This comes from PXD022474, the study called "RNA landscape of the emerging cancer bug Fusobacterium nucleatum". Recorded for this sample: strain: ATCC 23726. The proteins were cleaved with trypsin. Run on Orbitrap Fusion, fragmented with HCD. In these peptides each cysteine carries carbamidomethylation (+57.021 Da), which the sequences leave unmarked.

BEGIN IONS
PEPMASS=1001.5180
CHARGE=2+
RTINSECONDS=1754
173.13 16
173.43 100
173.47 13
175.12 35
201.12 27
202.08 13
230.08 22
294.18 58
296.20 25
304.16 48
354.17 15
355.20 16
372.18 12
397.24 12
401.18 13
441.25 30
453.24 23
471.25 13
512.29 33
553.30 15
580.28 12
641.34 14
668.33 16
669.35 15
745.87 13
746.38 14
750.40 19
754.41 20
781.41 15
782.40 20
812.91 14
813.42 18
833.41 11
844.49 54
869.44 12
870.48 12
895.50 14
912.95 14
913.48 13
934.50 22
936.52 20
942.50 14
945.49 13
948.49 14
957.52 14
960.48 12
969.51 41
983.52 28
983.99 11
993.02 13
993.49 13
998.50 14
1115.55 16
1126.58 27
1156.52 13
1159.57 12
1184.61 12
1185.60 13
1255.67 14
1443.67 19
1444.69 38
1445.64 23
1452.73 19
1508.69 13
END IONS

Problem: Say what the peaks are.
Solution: 294.18 [y2], 441.25 [y3], 512.29 [y4], 641.34 [y5], 754.41 [y6], 869.44 [y7], 998.50 [y8], 1126.58 [y9], 201.12 [b2], 745.87 [b13++], 781.41 [b14++], 1452.73 [y12-CH4SO], 296.20 [b3-H2O], 397.24 [b4-H2O], 173.13 [a2], 969.51 [precursor-CH4SO++], 746.38 [b13++ isotope]

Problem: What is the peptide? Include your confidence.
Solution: ISLTADM[+15.9949]KKEDIEAFFK (99%)

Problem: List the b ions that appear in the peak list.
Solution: b2, b13 and b14.

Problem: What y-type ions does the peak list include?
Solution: y2, y3, y4, y5, y6, y7, y8 and y9.

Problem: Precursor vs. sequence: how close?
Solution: Error in ppm: +4.3 (calculated m/z 1001.5137).